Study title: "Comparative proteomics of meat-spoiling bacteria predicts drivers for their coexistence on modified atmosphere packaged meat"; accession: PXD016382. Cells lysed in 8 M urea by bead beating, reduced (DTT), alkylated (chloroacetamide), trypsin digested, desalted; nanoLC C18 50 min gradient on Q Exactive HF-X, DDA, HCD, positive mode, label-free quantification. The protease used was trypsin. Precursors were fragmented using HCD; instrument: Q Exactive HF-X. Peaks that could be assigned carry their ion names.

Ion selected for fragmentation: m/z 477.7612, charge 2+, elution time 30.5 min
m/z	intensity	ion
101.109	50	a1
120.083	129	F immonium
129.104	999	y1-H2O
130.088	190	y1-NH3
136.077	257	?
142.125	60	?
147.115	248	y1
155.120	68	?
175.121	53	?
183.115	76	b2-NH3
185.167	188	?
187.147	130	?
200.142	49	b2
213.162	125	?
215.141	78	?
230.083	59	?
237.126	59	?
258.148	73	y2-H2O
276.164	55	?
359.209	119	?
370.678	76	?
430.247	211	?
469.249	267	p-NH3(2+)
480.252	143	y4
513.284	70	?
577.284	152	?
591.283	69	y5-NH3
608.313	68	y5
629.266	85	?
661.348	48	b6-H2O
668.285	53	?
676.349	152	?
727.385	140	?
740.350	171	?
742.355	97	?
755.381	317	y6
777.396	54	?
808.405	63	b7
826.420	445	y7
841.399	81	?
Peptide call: KAFQGFEK
Match confidence: 99%
PTMs: none | Formula: C45H67N11O12 | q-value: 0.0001 | Residues whose order the peaks leave open: G5-E7
Probable second peptide in the scan: LTYM(ox)APSR, 2+, precursor 477.75. Ions: y1 175.121, b2 215.141, y3 359.209, y4 430.247, y5 577.284, y6 740.350, y7 841.399